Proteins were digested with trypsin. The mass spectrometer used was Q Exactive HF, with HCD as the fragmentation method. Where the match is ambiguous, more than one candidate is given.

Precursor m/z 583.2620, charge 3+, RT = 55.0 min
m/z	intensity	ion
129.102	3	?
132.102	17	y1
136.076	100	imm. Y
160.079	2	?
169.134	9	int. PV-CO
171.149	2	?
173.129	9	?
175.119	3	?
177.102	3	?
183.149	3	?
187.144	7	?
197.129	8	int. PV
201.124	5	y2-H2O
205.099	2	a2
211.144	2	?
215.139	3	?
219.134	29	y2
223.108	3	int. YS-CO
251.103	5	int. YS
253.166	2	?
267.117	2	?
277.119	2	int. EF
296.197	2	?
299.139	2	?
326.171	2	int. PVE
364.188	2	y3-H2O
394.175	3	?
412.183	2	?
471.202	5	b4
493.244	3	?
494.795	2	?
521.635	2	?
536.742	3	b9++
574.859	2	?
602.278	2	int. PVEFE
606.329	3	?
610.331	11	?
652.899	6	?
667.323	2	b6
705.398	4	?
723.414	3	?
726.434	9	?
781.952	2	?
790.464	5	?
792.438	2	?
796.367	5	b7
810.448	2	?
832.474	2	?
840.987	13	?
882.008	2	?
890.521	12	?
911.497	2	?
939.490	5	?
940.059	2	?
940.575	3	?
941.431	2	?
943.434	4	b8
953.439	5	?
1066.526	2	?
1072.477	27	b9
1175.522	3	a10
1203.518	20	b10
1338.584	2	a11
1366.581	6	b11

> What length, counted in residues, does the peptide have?
Peptide length = 14 residues.

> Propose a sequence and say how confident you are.
MTTHPVEFEMYYSL
Confidence: 0.99
Another precursor seems to contribute: LRPNEISEPVVTQFGVHLIQVLNRR [z=5] - 175.119 y1; 610.331 b5; 723.414 b6; 810.448 b7; 939.490 b8